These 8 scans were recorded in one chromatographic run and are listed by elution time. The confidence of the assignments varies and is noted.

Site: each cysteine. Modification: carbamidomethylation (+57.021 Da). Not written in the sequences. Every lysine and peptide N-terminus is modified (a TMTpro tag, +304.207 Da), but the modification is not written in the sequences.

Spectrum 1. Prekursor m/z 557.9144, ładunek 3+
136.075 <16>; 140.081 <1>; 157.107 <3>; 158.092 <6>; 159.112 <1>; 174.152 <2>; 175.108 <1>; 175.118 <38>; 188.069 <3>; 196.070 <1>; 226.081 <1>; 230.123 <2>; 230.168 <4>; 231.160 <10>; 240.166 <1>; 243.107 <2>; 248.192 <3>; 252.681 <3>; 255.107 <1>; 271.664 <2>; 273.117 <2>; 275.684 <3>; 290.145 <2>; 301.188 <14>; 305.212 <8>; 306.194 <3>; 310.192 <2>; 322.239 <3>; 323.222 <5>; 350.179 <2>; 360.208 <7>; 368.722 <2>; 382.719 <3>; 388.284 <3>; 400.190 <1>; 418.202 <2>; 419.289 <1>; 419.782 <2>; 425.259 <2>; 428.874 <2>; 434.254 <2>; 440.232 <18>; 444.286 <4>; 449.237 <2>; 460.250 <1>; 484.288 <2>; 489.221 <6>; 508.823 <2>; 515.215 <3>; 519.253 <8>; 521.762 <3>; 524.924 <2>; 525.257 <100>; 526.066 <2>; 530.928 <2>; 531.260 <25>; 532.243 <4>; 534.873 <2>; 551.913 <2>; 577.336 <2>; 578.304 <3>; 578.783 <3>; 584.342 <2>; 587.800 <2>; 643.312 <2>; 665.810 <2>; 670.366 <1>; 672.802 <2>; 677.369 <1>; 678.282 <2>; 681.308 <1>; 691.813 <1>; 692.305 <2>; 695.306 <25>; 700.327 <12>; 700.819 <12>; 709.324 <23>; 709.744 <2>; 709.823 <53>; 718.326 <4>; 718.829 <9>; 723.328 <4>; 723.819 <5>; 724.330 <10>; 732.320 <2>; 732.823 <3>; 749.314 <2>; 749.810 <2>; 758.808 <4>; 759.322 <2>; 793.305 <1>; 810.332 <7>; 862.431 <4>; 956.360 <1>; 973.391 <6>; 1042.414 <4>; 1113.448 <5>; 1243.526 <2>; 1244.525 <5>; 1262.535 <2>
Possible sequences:
* RAS(+79.97)YDYNQDR - secure
Modifications: phosphorylation on S3
Chemical formula: C61[13C]7H104N19[15N]2O26P
Bonds covered: 8 of 9
Observed mass: 1670.721 Da
Fragment matches: 525.257 p-H3PO4+++ | 175.118 y1 | 695.306 y5 | 440.232 b5-H3PO4++ | 136.075 immonium Y | 301.188 b3-H3PO4++ | 700.327 b9-H3PO4++ | 231.160 b1++ | 305.212 cleaved tag | 810.332 y6 | 973.391 y7 | 158.092 y1-NH3 | 489.221 b5++ | 1113.448 y9-H3PO4 | 1042.414 y8-H3PO4 | 532.243 y4 | 521.762 b6-H3PO4++ | 578.783 b7-H3PO4++ | 515.215 y4-NH3 | 382.719 b4-H3PO4++ | 157.107 y1-H2O | 418.202 y3 | 749.810 b9++ isotope | 273.117 y2-NH3 | 551.913 p-H2O+++ | 350.179 b3++ | 749.314 b9++ | 290.145 y2 | 678.282 y5-NH3 | 243.107 int. NQ | 793.305 y6-NH3 | 400.190 y3-H2O | 956.360 y7-NH3

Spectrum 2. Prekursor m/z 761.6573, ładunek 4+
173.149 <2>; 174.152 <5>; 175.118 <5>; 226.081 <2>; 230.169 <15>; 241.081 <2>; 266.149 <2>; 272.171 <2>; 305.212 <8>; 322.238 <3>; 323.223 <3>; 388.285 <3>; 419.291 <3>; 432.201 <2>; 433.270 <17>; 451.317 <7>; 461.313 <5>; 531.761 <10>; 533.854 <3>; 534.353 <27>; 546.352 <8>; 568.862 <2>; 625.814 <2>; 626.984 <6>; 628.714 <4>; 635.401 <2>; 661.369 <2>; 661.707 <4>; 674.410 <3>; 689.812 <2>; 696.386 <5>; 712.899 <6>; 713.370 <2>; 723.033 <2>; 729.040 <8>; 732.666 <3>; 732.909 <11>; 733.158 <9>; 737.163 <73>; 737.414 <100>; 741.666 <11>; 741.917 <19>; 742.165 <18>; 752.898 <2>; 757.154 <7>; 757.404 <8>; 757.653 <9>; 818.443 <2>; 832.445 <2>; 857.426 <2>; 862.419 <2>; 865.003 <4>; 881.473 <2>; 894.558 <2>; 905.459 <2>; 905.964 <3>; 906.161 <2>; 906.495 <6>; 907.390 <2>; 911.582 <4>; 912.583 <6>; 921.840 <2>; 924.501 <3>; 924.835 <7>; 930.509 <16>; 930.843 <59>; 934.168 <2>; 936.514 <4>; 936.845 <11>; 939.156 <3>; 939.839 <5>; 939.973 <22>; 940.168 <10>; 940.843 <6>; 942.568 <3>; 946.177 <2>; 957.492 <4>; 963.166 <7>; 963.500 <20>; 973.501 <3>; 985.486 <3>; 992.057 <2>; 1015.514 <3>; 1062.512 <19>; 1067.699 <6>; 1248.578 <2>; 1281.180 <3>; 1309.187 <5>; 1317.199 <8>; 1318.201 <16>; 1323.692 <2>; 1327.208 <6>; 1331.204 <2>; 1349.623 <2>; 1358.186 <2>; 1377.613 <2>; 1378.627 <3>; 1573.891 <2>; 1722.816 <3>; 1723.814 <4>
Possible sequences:
* RPMEEDGEEKS(+79.97)PSKK - secure
Modifications: phosphorylation on S11
Chemical formula: C103[13C]28H220N25[15N]8O43PS
Bonds covered: 8 of 14
Observed mass: 3042.600 Da
Fragment matches: 737.414 p-H3PO4++++ isotope | 737.163 p-H3PO4++++ | 534.353 y4++ | 939.973 b11-H3PO4++ | 1062.512 b6 | 531.761 b6++ | 757.653 p-NH3++++ isotope | 757.404 p-NH3++++ | 305.212 cleaved tag | 757.154 p-H2O++++ | 451.317 y1 | 1067.699 y4 | 461.313 b1 | 661.707 y9+++ isotope | 905.964 b10++ isotope | 1378.627 b9 isotope | 942.568 y9-H3PO4++ | 905.459 b10++ | 1377.613 b9 | 818.443 b4 | 1248.578 b8 | 661.369 y9+++ | 1349.623 a9 | 568.862 y5-H3PO4++

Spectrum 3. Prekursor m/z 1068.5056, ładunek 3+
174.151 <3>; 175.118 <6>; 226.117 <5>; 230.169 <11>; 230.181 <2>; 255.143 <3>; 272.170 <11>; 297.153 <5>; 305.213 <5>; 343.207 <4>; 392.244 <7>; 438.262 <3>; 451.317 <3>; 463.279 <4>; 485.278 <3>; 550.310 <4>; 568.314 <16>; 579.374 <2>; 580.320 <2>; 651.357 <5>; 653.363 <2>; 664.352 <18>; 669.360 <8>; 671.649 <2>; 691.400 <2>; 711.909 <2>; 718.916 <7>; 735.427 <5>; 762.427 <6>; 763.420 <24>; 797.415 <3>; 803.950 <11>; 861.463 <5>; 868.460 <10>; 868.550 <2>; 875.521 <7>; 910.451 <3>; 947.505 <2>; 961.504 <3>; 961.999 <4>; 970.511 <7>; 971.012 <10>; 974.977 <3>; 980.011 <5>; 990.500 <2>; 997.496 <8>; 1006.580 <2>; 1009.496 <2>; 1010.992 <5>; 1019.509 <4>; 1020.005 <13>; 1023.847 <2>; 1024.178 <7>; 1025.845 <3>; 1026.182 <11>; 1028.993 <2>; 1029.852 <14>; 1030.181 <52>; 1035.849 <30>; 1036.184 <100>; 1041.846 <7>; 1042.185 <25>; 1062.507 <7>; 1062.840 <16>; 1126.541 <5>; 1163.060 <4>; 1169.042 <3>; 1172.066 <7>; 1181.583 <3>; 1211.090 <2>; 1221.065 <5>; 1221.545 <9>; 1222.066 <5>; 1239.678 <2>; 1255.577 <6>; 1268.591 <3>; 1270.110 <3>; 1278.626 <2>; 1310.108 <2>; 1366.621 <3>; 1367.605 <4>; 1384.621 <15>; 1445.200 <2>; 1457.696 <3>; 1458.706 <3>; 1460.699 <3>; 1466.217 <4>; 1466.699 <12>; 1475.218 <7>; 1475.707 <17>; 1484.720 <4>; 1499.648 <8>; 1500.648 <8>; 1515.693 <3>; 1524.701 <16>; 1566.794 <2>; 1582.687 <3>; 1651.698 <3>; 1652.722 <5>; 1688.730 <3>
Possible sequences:
* SASNVPSGKST(+79.97)DEEEEAQTPQAPR - favoured
* SASNVPSGKS(+79.97)TDEEEEAQTPQAPR - outside chance
Observed mass: 3202.495 Da
Fragment matches, assuming the first: 1036.184 p-H3PO4+++ isotope | 1035.849 p-H3PO4+++ | 763.420 b5 | 664.352 b4 | 568.314 y5 | 1062.840 p-NH3+++ | 1384.621 y12 | 803.950 b11-H3PO4++ | 272.170 y2 | 868.460 y8 | 1500.648 y13 isotope | 997.496 y9 | 669.360 y6 | 1499.648 y13 | 392.244 b1 | 1062.507 p-H2O+++ | 718.916 b9++ | 1172.066 y19-H3PO4++ | 1255.577 y11 | 175.118 y1 | 762.427 b10++ | 297.153 int. PQA | 651.357 y6-H2O | 735.427 a5 | 1221.065 y19++ | 1126.541 y10 | 861.463 b12-H3PO4++ | 305.213 cleaved tag | 343.207 y3 | 550.310 b3 | 1367.605 y12-NH3 | 1466.217 b23-H3PO4++ | 463.279 b2 | 797.415 y7 | 1366.621 y12-H2O | 974.977 b13++ | 1582.687 y14-H3PO4 | 910.451 b12++ | 255.143 y2-NH3 | 1310.108 b19-NH3++ | 1278.626 y21-H3PO4++ | 947.505 b7 | 990.500 b14-H3PO4++

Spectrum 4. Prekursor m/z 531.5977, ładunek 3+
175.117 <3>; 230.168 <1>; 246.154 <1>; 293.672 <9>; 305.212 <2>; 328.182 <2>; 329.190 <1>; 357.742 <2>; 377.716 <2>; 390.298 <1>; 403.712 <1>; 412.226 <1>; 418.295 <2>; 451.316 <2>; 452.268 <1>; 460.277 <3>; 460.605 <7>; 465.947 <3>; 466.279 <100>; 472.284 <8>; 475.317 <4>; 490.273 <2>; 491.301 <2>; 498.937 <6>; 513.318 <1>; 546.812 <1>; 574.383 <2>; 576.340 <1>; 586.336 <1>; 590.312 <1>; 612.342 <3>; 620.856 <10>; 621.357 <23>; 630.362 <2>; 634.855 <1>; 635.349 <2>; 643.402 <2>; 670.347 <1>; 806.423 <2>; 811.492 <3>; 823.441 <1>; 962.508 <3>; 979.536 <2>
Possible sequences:
* LGVS(+79.97)VS(+79.97)PSRAR - secure
Modifications: phosphorylation on S4 and phosphorylation on S6
Chemical formula: C55[13C]7H112N18[15N]2O24P2
Bonds covered: 6 of 10
Observed mass: 1591.771 Da
Fragment matches: 293.672 y5++ | 498.937 p-H3PO4+++ | 475.317 b2 | 175.117 y1 | 377.716 y7-H3PO4++ | 418.295 b1 | 643.402 b4-H3PO4 | 305.212 cleaved tag | 574.383 b3 | 328.182 y6-H3PO4++ | 246.154 y2 | 586.336 y5 | 390.298 a1

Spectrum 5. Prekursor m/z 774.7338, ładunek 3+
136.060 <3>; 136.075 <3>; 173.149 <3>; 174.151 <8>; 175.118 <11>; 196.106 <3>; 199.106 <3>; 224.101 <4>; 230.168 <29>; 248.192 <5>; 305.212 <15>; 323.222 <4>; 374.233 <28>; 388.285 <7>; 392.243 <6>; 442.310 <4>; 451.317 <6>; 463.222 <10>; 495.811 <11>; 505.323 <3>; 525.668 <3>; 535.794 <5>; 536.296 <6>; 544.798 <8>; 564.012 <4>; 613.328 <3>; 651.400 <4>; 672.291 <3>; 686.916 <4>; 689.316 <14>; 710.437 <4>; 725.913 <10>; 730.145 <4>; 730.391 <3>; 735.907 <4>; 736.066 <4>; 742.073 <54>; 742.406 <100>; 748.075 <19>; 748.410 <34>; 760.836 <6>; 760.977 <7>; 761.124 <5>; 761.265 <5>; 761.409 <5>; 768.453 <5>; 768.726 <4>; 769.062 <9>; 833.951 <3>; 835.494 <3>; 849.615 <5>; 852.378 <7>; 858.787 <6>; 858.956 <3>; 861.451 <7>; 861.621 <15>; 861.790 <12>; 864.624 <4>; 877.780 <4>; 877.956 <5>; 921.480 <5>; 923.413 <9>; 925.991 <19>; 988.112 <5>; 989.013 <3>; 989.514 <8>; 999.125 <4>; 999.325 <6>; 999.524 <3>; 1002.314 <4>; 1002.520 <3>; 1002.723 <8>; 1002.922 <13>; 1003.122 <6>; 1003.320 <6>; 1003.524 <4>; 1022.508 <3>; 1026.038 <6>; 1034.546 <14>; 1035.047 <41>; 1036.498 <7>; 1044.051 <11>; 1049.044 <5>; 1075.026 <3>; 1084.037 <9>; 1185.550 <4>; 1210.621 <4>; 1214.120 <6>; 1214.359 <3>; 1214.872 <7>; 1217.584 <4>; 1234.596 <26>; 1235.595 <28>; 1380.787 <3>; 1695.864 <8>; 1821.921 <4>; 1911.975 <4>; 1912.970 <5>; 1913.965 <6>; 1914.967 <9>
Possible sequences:
* S(+79.97)PSKPTLAYPESNSR - probable
* SPS(+79.97)KPTLAYPESNSR - outside chance
Modifications: phosphorylation on S1
Chemical formula: C86[13C]14H163N22[15N]4O34P
Bonds covered: 9 of 14
Observed mass: 2321.180 Da
Fragment matches, assuming the first: 742.406 p-H3PO4+++ isotope | 742.073 p-H3PO4+++ | 1235.595 y11 isotope | 1234.596 y11 | 925.991 y14++ | 305.212 cleaved tag | 689.316 y6 | 495.811 b4-H3PO4++ | 175.118 y1 | 463.222 y4 | 923.413 y8 | 769.062 p-NH3+++ | 544.798 b4++ | 852.378 y7 | 1036.498 y9 | 536.296 b4-H2O++ isotope | 768.453 b9-H3PO4++ | 921.480 b11-H2O++ | 535.794 b4-H2O++ | 735.907 b8++ | 768.726 p-H2O+++ | 686.916 b8-H3PO4++ | 651.400 b7-H3PO4++ | 672.291 y6-NH3 | 833.951 y12++ | 136.075 immonium Y | 1022.508 b13-NH3++

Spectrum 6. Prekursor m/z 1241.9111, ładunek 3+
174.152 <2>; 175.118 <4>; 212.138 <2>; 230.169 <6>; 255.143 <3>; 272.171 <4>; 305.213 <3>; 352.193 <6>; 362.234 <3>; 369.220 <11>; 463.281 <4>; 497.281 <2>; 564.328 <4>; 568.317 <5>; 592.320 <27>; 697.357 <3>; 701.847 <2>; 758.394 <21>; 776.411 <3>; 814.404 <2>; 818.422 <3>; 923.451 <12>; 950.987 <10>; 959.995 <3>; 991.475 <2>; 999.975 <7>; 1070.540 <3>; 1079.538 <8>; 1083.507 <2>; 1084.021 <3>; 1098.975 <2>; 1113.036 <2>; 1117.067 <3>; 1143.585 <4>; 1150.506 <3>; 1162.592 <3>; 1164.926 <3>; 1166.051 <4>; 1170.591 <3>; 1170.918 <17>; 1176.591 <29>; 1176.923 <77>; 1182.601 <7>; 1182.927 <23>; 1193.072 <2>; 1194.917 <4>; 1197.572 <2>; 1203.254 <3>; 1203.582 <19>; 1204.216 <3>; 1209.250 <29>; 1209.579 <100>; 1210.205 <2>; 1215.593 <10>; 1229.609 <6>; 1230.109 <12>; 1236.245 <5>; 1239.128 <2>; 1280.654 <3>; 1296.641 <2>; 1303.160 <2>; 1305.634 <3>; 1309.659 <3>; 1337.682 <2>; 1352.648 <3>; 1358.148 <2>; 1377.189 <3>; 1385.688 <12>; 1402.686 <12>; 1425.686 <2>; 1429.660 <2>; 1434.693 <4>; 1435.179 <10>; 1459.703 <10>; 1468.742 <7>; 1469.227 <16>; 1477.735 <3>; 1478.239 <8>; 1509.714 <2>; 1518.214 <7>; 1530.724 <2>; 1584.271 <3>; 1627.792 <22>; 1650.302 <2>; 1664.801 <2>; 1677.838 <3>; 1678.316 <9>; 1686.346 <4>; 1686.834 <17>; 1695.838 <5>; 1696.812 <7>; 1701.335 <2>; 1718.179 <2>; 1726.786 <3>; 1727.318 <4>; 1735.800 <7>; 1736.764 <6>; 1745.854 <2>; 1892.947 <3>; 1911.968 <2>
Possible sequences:
* GTEPS(+79.97)PGGTPQPSRPVS(+79.97)PAGPPEGVPEEAQPPR - probable
* GTEPSPGGT(+79.97)PQPSRPVS(+79.97)PAGPPEGVPEEAQPPR - outside chance
Modifications: phosphorylation on S5 and phosphorylation on S17
Chemical formula: C148[13C]7H246N42[15N]2O58P2
Bonds covered: 18 of 32
Observed mass: 3722.711 Da
Fragment matches, assuming the first: 1209.579 b22-H3PO4++ | 1209.250 p-H3PO4+++ | 592.320 b3 | 1627.792 y16 | 758.394 b5-H3PO4 | 1230.109 y24-H3PO4++ isotope | 923.451 y8 | 1402.686 y13 | 369.220 y3 | 1459.703 y14 | 1079.538 y10 | 999.975 b17-H3PO4++ | 1696.812 y17-H3PO4 | 1229.609 y24-H3PO4++ | 352.193 y3-NH3 | 1236.245 p-NH3+++ | 568.317 y5 | 463.281 b2 | 1434.693 y28++ | 175.118 y1 | 272.171 y2 | 564.328 a3 | 1166.051 y22++ | 1150.506 b9-H2O | 697.357 y6 | 1892.947 y19-H3PO4 | 1117.067 y22-H3PO4++ | 255.143 y2-NH3 | 305.213 cleaved tag | 1084.021 b19-H3PO4++ | 1726.786 b31++ | 818.422 b14-H3PO4++ | 1070.540 b9-H3PO4 | 1305.634 y12 | 362.234 b1 | 814.404 y16++ | 1425.686 y28-H2O++ | 1530.724 y15 | 497.281 y4 | 701.847 y13++

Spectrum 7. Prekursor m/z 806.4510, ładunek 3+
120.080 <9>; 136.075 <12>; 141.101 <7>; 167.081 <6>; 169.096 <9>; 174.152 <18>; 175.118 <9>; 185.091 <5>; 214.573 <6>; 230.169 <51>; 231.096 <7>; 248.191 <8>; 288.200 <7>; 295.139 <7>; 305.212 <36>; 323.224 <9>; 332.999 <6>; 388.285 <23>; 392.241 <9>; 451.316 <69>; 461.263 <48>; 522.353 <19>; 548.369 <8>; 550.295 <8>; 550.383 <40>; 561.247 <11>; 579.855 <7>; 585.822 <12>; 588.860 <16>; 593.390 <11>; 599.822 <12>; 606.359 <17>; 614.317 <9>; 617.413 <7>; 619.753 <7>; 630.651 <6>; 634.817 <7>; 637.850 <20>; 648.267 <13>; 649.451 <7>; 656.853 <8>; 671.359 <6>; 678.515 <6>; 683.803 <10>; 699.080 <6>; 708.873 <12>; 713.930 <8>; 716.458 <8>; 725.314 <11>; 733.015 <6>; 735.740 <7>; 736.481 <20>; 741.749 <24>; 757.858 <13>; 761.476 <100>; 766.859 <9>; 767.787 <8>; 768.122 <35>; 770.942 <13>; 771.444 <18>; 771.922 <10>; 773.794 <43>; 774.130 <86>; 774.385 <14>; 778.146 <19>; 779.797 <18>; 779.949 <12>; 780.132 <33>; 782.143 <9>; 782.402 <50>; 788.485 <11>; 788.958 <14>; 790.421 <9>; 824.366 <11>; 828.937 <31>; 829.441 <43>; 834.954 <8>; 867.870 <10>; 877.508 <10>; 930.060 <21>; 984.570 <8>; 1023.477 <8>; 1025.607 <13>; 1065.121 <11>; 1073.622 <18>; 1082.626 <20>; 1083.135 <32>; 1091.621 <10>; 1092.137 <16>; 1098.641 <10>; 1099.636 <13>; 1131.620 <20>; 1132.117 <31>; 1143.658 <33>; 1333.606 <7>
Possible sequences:
* SS(+79.97)PSVKPAVDPAAAK - secure
Modifications: phosphorylation on S2
Chemical formula: C86[13C]21H181N20[15N]6O33P
Bonds covered: 8 of 14
Observed mass: 2416.331 Da
Fragment matches: 761.476 y5 | 774.130 p-H3PO4+++ isotope | 451.316 y1 | 461.263 b2-H3PO4 | 773.794 p-H3PO4+++ | 829.441 b10++ isotope | 305.212 cleaved tag | 1143.658 y9 | 828.937 b10++ | 930.060 y13++ | 637.850 b6++ | 522.353 y2 | 588.860 b6-H3PO4++ | 779.949 b10-H3PO4++ | 593.390 y3 | 788.485 y10++ | 725.314 b4-H2O | 392.241 b1 | 716.458 int. PSVK

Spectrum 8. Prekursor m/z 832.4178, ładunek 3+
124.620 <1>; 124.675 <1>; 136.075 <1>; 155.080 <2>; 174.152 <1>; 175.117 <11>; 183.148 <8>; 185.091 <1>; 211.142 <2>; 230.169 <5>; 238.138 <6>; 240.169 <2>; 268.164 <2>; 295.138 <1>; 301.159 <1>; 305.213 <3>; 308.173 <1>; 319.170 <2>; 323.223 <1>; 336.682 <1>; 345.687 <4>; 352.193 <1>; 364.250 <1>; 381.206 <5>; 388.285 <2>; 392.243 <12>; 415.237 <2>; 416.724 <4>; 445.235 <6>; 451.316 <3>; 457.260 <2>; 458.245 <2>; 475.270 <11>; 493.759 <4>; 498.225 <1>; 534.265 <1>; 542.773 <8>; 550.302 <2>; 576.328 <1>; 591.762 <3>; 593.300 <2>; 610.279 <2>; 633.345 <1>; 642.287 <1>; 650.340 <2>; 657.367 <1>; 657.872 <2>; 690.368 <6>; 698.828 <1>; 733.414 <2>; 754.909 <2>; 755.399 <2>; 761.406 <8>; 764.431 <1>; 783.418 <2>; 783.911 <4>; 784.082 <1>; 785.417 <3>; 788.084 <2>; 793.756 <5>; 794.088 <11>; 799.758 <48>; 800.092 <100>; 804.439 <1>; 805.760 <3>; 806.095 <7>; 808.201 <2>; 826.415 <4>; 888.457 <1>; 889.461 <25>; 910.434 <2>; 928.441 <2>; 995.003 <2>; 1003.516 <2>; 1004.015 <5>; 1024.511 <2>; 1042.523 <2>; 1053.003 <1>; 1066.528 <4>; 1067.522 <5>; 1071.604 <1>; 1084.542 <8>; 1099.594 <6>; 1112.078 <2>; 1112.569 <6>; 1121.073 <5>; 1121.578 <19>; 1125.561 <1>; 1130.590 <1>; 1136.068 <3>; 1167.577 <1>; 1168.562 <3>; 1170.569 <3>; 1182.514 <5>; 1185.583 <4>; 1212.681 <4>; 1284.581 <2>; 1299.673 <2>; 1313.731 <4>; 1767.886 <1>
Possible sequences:
* SPSGGAAGPLLTPSQS(+79.97)LDGSRR - uncertain
* SPSGGAAGPLLTPS(+79.97)QSLDGSRR - uncertain
Observed mass: 2494.232 Da
Fragment matches, assuming the first: 800.092 p-H3PO4+++ isotope | 799.758 p-H3PO4+++ | 889.461 b8 | 392.243 b1 | 475.270 y4 | 175.117 y1 | 1084.542 y10-H3PO4 | 542.773 y10-H3PO4++ | 761.406 b6 | 690.368 b5 | 1099.594 b10 | 238.138 y4++ | 1182.514 y10 | 1313.731 b12 | 826.415 p-H2O+++ | 1212.681 b11 | 1185.583 y11-H3PO4 | 591.762 y10++ | 305.213 cleaved tag | 783.418 y15-H3PO4++ | 268.164 int. GPL | 593.300 y11-H3PO4++ | 1003.516 y21-H3PO4++ | 458.245 y4-NH3 | 1112.078 b21-H3PO4++ | 457.260 y4-H2O | 733.414 a6 | 754.909 y14-H3PO4++ | 576.328 b3 | 1071.604 a10 | 352.193 y6++ | 698.828 y12++ | 364.250 a1 | 633.345 b4 | 301.159 int. GSR | 642.287 y11++

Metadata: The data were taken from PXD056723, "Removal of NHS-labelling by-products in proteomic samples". Species in the dataset: Homo sapiens and Bos taurus. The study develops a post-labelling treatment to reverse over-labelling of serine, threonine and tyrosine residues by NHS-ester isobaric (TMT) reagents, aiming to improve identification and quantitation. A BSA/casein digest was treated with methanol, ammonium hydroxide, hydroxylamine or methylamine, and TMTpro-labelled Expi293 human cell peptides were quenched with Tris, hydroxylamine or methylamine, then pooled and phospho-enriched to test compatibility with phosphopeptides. Sample details: strain: Expi293; material: cell line tryptic peptides; treatment: pooled quench conditions; extract: phosphopeptide enriched (Zr IMAC); pooled channels: Tris, hydroxylamine, methylamine quench. Enzymatic digestion was performed using trypsin. The measurements used Orbitrap Ascend as the mass spectrometer and HCD for fragmentation.